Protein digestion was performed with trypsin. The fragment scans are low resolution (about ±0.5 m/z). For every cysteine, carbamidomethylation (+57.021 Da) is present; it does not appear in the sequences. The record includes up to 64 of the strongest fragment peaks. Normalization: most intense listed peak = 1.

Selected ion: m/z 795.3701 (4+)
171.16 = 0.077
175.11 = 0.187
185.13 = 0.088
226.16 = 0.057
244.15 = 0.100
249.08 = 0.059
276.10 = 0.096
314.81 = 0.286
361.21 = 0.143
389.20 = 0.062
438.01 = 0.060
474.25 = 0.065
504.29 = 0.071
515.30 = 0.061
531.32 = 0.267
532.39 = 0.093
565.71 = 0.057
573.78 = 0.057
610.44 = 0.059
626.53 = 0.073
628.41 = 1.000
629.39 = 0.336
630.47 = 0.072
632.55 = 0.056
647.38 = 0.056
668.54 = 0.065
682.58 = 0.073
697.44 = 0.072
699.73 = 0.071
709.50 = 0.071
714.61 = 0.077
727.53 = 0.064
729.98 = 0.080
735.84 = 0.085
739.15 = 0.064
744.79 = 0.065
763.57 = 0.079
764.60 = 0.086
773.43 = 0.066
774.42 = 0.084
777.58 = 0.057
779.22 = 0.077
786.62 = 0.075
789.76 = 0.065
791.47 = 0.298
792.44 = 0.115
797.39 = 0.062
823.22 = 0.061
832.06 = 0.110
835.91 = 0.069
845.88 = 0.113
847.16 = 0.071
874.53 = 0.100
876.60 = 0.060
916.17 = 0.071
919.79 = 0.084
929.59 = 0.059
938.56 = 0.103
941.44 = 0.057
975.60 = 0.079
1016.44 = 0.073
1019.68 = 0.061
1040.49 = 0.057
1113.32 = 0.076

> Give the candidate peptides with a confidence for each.
* CDIDIRKDLYANNVM[+15.9949]SGGTTM[+15.9949]YPGIADR [almost certain, 99%]

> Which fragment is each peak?
628.41 -> y6, 629.39 -> y6 M+1, 791.47 -> y7, 314.81 -> y6 2+, 531.32 -> y5, 175.11 -> y1, 361.21 -> y3, 792.44 -> y7 M+1, 845.88 -> b14 2+, 938.56 -> y8, 276.10 -> b2, 532.39 -> y5 M+1, 735.84 -> y14-H2O 2+, 774.42 -> y7-NH3, 919.79 -> b15 2+, 504.29 -> b4, 744.79 -> y14 2+, 474.25 -> y4, 389.20 -> b3, 610.44 -> y6-H2O

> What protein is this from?
Actin, alpha skeletal muscle (Acta1, P68134), residues 287 to 314.

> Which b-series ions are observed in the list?
b2, b3, b4, b14 and b15.

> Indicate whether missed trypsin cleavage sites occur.
n = 2; after R6 and K7.